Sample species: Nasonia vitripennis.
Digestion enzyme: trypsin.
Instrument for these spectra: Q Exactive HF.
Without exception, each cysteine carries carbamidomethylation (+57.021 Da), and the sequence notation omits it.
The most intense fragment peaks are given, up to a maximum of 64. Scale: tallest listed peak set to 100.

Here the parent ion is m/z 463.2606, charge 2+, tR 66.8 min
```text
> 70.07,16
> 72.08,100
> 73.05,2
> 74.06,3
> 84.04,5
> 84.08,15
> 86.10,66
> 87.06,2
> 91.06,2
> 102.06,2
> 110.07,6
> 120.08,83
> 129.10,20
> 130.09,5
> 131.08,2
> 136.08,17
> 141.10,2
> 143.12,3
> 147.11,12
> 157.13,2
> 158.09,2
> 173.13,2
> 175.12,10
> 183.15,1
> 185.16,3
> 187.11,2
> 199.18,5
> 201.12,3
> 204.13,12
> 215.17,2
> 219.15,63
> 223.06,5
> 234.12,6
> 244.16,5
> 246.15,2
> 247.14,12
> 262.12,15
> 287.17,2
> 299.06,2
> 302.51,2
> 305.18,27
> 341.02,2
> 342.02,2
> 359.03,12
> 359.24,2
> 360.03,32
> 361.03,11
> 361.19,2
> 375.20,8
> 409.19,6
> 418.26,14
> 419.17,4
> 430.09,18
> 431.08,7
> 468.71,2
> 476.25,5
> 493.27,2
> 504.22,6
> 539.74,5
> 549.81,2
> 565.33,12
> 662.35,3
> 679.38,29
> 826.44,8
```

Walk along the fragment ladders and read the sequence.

Precursor m/z 463.2606 at 2+ works out to 924.507 Da neutral mass.

y ladder (C-terminus first), start = water + proton (19.018):
y1 147.11: +128.09 = K
y2 204.13: +57.02 = G
y3 305.18: +101.05 = T
y4 418.26: +113.08 = L/I
y5 565.33: +147.07 = F
y6 679.38: +114.05 = N
y7 826.44: +147.06 = F
MH+ minus the last y ion: 99.07 = V

Here is the b series, read from the N-terminus and starting from a proton (1.007):
b2 247.14: +246.13 = a gap (could be F + V, in either order)
b3 361.19: +114.05 = N

The spectrum is assigned to VFNFLTGK, calculated mass 924.507 Da. Note that the steps do not separate L from I.

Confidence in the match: confident, 99%
Fragment assignments: immonium V at 72.08, immonium F at 120.08, immonium L/I at 86.10, a2 at 219.15, y6 at 679.38, y3 at 305.18, y1-H2O at 129.10, internal-FN at 262.12, immonium K-NH3 at 84.08, y4 at 418.26, y5 at 565.33, y2 at 204.13, b2 at 247.14, y1 at 147.11, internal-NFL at 375.20, y7 at 826.44, internal-FN-CO at 234.12, internal-FNF at 409.19, y1-NH3 at 130.09, internal-NFLT at 476.25, y6-NH3 at 662.35, y4-NH3^2 at 201.12, immonium T at 74.06, b3 at 361.19, immonium N at 87.06, y3-H2O at 287.17, y2-NH3 at 187.11